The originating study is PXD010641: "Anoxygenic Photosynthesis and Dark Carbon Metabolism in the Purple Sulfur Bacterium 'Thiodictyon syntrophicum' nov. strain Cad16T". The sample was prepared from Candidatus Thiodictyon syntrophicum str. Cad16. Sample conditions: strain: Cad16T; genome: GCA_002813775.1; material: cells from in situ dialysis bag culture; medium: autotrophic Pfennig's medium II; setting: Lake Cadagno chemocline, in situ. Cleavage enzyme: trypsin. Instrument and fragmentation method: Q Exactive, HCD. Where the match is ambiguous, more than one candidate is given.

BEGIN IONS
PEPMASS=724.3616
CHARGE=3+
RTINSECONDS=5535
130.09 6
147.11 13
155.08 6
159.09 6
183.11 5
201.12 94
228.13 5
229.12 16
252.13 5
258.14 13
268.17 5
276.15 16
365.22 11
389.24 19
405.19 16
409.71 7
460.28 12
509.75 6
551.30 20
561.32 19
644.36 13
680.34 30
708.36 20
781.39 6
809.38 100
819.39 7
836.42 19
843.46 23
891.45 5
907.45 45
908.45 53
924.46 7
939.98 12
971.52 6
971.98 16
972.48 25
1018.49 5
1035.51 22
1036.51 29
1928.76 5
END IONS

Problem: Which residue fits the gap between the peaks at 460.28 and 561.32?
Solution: The peaks are 101.04 apart, matching threonine (T) with residue mass 101.05.

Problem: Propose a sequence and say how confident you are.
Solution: DLPPGLWEEVQAQM(+15.99)TALEK (99%)

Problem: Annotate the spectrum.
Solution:
147.11,y_1
276.15,y_2
389.24,y_3
460.28,y_4
561.32,y_5
708.36,y_6
836.42,y_7
907.45,y_8
1035.51,y_9
971.98,y_17^2
229.12,b_2
908.45,b_8
130.09,y_1-NH3
258.14,y_2-H2O
644.36,y_6-CH4SO
819.39,y_7-NH3
409.71,y_7-H2O^2
843.46,y_8-CH4SO
971.52,y_9-CH4SO
1018.49,y_9-NH3
939.98,y_17-CH4SO^2
201.12,a_2
155.08,PG internal
228.13,VQ internal
252.13,PPG internal
268.17,PGL internal
365.22,LPPG internal
551.30,PPGLW internal
680.34,PPGLWE internal
159.09,imm(W)
972.48,y_17^2 13C
1036.51,y_9 13C

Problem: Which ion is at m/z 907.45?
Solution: Peak m/z 907.45 -> y_8: the last 8 residues (AQMTALEK), charge 1+.

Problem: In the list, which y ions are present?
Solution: y1, y2, y3, y4, y5, y6, y7, y8, y9 and y17.

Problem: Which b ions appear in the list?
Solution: b2 and b8.

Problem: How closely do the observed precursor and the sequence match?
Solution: The calculated m/z comes out at 724.3612, for an error of +0.6 ppm.